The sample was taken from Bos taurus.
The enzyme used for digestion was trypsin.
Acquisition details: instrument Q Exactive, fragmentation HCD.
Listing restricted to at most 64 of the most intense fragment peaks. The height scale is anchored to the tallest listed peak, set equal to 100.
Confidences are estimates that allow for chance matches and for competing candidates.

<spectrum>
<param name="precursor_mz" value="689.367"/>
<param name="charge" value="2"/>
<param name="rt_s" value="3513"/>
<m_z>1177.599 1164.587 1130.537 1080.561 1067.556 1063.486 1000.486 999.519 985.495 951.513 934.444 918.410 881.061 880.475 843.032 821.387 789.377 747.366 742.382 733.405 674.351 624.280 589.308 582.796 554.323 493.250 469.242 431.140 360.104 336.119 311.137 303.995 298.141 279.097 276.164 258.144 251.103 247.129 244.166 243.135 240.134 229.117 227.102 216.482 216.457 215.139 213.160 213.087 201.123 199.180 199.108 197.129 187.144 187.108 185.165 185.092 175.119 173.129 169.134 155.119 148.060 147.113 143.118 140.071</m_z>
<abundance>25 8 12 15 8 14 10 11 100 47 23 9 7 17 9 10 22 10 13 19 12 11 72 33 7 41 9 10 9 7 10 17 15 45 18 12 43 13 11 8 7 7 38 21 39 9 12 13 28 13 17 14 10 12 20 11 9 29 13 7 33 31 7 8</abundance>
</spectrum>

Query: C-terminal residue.
K (lysine).

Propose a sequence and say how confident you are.
VTPEAFSGTVIEK
P(correct): 99%

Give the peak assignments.
147.113,y1
733.405,y7
880.475,y8
951.513,y9
1080.561,y10
1177.599,y11
589.308,y11 2+
201.123,b2
789.377,b8
258.144,y2-H2O
173.129,a2
298.141,int(PEA)